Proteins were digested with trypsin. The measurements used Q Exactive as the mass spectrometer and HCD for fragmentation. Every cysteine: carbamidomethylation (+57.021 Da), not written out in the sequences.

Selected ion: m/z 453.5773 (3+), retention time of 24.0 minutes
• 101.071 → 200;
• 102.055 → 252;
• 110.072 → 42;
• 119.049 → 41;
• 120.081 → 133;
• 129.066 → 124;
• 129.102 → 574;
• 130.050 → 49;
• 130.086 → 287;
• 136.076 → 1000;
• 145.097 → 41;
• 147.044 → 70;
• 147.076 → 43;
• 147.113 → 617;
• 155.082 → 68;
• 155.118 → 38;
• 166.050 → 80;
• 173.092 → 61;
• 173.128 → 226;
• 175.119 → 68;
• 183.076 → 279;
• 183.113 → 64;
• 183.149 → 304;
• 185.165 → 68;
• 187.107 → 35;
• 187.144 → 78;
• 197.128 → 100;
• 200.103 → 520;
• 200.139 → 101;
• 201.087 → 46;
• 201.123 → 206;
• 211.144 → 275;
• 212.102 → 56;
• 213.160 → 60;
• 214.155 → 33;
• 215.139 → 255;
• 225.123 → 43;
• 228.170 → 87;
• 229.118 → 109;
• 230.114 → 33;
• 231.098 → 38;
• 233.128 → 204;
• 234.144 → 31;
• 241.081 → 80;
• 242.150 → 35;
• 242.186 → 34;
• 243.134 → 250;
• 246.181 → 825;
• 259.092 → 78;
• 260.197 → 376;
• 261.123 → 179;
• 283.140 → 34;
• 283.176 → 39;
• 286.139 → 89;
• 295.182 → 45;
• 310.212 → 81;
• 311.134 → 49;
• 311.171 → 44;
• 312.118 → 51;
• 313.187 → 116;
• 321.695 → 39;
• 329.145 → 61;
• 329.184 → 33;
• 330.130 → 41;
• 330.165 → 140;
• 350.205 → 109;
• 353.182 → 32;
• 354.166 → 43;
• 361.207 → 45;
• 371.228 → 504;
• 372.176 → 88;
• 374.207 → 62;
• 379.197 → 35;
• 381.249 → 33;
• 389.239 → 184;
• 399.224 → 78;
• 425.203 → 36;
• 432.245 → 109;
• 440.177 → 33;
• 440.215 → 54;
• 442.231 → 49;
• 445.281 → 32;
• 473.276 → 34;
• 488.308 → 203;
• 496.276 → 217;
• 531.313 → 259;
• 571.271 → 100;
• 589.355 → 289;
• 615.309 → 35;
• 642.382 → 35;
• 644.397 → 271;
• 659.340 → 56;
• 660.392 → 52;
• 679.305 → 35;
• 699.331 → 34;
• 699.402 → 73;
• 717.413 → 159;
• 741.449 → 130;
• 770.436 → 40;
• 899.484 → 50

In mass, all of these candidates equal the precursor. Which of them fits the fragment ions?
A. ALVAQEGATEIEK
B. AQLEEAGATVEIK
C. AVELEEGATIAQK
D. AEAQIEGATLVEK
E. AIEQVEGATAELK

Option B. Per candidate, the matched b and y ions number 2 for A, 13 for B, 1 for C, 8 for D and 4 for E.

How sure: 0.99
Peaks accounted for:
101.071  immonium Q
102.055  immonium E
129.102  y1-H2O
130.086  y1-NH3
147.113  y1
183.076  b2-NH3
200.103  b2
212.102  internal GAT-H2O
230.114  internal GAT
242.186  y2-H2O
260.197  y2
295.182  y5²⁺
312.118  internal EEA-H2O
313.187  b3
321.695  y6-H2O²⁺
329.145  internal EAGA
329.184  internal GATV
330.130  internal EEA
330.165  internal TVE
350.205  y7-H2O²⁺
354.166  internal LEE-H2O
371.228  y3-H2O
372.176  internal LEE
389.239  y3
425.203  b4-NH3
442.231  b4
488.308  y4
571.271  b5
589.355  y5
642.382  y6-H2O
660.392  y6
699.331  b7
699.402  y7-H2O
717.413  y7
770.436  y8-H2O
899.484  y9-H2O
Looks chimeric with: YPLVADVK, 2+, precursor 452.76. Ions: y2 246.181, b2 261.123, y3 361.207, b3 374.207, y4 432.245, b4 473.276, y5 531.313, y6 644.397, b6 659.340, y7 741.449